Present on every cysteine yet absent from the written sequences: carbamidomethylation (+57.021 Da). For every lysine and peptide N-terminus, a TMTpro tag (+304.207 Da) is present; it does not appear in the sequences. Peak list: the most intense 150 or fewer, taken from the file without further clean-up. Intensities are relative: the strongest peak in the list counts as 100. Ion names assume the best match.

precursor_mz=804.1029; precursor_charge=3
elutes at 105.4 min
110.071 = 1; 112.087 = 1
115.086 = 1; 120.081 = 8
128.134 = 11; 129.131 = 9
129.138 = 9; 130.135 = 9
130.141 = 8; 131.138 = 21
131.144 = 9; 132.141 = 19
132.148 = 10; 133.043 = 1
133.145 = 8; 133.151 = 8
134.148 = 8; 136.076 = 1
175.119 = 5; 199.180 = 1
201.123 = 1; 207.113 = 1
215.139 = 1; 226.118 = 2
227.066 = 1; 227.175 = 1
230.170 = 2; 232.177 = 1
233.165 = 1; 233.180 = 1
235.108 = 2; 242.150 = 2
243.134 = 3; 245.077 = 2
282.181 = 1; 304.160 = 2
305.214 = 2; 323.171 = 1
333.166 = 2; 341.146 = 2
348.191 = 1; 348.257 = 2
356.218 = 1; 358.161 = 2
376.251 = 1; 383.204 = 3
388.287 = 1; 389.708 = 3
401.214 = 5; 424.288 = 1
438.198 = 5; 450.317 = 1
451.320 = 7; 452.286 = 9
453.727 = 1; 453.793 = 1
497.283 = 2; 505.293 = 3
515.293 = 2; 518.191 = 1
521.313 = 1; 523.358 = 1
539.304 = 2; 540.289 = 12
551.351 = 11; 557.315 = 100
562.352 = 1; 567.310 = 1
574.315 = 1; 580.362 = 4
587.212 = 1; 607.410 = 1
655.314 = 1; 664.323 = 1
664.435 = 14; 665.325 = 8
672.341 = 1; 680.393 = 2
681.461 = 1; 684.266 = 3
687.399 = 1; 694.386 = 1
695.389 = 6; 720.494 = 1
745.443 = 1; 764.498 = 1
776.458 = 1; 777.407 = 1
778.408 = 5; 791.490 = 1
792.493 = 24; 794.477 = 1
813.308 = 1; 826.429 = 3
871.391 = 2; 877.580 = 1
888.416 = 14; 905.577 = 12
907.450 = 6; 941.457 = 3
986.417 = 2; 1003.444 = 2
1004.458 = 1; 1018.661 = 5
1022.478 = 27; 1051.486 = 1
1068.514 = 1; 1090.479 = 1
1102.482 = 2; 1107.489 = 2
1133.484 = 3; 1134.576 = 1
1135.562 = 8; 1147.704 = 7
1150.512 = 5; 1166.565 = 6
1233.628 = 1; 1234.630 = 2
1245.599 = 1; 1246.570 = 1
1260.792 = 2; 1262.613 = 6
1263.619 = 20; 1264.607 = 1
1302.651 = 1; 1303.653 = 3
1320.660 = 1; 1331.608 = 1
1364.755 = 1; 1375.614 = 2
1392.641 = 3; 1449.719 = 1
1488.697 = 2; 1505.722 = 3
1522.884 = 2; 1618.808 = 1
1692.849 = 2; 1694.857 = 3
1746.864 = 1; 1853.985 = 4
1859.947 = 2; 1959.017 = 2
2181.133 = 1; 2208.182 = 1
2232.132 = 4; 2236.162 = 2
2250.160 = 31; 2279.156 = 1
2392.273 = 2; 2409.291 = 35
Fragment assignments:
  175.12 y1 +R
  304.16 y2 +E
  557.32 y4 +PR
  672.34 y5 +D
  888.42 y7 +SE
  1003.44 y8 +D
  1150.51 y9 +F
  1392.64 y11 +EL
  1505.72 y12 +L
  1618.81 y13 +L
  1746.86 y14 +Q
  1859.95 y15 +L
  1959.02 y16 +V
  452.29 b1 +F
  551.35 b2 +V
  664.44 b3 +L
  792.49 b4 +Q
  905.58 b5 +L
  1018.66 b6 +L
  1147.70 b7 +E
  1260.79 b8 +L
  1522.88 b10 +FD
  1853.99 b13 +SED
  2236.16 b16 +PRE
  539.30 y4-H2O
  540.29 y4-NH3
  655.31 y5-NH3
  871.39 y7-NH3
  986.42 y8-NH3
  1133.48 y9-NH3
  1246.57 y10-NH3
  1375.61 y11-NH3
  1488.70 y12-NH3
  424.29 a1
  523.36 a2
  764.50 a4
  877.58 a5
  2208.18 a16
  199.18 int LL-CO
  215.14 int LE-CO
  227.07 int ED-H2O
  227.18 int LL
  242.15 int LQ
  243.13 int LE
  245.08 int ED
  356.22 int LLE
  383.20 int PRE
  112.09 immonium R-NH3
  120.08 immonium F
  305.21 cleaved tag
  128.13 reporter ion
  129.13 reporter ion
  129.14 reporter ion
  130.14 reporter ion
  130.14 reporter ion
  131.14 reporter ion
  131.14 reporter ion
  132.14 reporter ion
  132.15 reporter ion
  133.15 reporter ion
  133.15 reporter ion
  134.15 reporter ion
Suggested sequence: FVLQLLELFDSEDPRER (confident, 99%)
Modifications: only the fixed ones
Theoretical neutral mass: 2409.2865 Da
Mass error: +0.2 ppm
Cleavages seen: 14 of 16
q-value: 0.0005
Neutral mass: 2409.287 Da
Probable second peptide in the scan: AECLEDLVSFIIEEPPQDMDEK/4 at m/z 804.65, with y1 451.32, b2 505.29, y2 580.36, b3 665.33, y3 695.39, b4 778.41, y4 826.43, b5 907.45, y5 941.46, b6 1022.48, b7 1135.56, y7 1166.57, b8 1234.63, y8 1263.62

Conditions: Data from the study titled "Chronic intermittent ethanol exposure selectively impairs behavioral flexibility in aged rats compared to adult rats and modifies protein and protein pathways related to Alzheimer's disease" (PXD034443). Sample from Rattus norvegicus. The sample: material: hippocampus; time: aged (70 weeks old at start); tmt mix: ethanol gavage and water gavage rats; fraction: 19. The digest was prepared with trypsin. The mass spectrometer used for acquisition was Q Exactive HF.